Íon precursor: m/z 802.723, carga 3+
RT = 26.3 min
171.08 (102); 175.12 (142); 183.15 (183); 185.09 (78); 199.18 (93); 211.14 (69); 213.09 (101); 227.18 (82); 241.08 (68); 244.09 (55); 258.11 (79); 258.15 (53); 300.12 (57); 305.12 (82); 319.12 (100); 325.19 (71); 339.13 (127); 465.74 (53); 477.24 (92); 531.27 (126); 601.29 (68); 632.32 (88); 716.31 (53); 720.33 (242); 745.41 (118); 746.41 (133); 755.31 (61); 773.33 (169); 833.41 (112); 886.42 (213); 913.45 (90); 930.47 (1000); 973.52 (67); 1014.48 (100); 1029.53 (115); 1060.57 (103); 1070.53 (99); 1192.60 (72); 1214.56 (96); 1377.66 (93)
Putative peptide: KEDLDDGLQEAYVPINENSTR
Estimated confidence: 99%
Chemical formula: C101H160N28O40; Bond coverage: 14 of 20; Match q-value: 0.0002; Source protein: Probable ATP-dependent RNA helicase DHR1 (ECM16, Q04217); Position in protein: 351-371; Taxon: Saccharomyces cerevisiae; Neutral mass: 2405.147 Da
What each peak is: 175.12 [y1] | 183.15 [int(PI-CO)] | 211.14 [int(PI)] | 244.09 [int(NE)] | 258.11 [int(QE)] | 258.15 [b2] | 325.19 [int(PIN)] | 465.74 [y8^2] | 477.24 [y4] | 601.29 [b5] | 632.32 [y11^2] | 716.31 [b6] | 720.33 [y6] | 773.33 [b7] | 833.41 [y7] | 886.42 [b8] | 913.45 [y8-NH3] | 930.47 [y8] | 1014.48 [b9] | 1029.53 [y9] | 1192.60 [y10] | 1214.56 [b11]

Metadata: Sample species: Saccharomyces cerevisiae. Conditions of this sample: strain: BY4741; material: anti-HA immunoprecipitate of cell lysate; genotype: rub1 deletion expressing HA-tagged P. falciparum NEDD8; treatment: anti-HA immunoprecipitation; medium: YPD; extract: in-gel tryptic digest. Proteins were digested with trypsin. The instrument in this experiment was Q Exactive HF; ions were fragmented by HCD.